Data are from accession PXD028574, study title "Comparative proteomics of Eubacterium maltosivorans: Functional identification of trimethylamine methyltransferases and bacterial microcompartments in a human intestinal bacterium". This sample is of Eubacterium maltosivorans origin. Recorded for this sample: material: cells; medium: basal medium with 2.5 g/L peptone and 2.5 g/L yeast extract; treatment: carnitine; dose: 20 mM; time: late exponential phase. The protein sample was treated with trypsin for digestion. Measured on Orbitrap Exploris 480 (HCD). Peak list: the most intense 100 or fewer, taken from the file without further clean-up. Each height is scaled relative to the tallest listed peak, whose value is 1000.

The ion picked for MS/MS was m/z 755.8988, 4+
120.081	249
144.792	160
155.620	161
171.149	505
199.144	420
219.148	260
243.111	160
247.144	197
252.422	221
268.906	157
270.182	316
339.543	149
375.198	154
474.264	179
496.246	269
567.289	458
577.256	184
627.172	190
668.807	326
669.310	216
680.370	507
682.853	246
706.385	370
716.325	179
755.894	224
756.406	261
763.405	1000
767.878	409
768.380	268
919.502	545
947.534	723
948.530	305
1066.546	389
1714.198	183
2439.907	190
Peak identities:
| m/z | ion |
|---|---|
| 496.25 | y4 |
| 567.29 | y5 |
| 680.37 | y6 |
| 947.53 | y9 |
| 474.26 | y9++ |
| 199.14 | b2 |
| 270.18 | b3 |
| 767.88 | b15++ |
| 171.15 | a2 |
| 243.11 | int QN |
| 120.08 | F immonium |
| 768.38 | b15++ isotope |
| 948.53 | y9 isotope |
Likeliest peptide: VVALSGGYTREESNALLAQNPGLIASFSR 0.90
Modifications: none; Monoisotopic mass: 3019.5727 Da; Cleavages seen: 7 of 28; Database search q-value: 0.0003; From protein: fructose-bisphosphate aldolase (CPZ25_019360, A0A4P9CCH4); Precursor neutral mass: 3019.566 Da; Order not fixed by the main ion series: L4-A15, L16-N20, P21-L23, S26-R29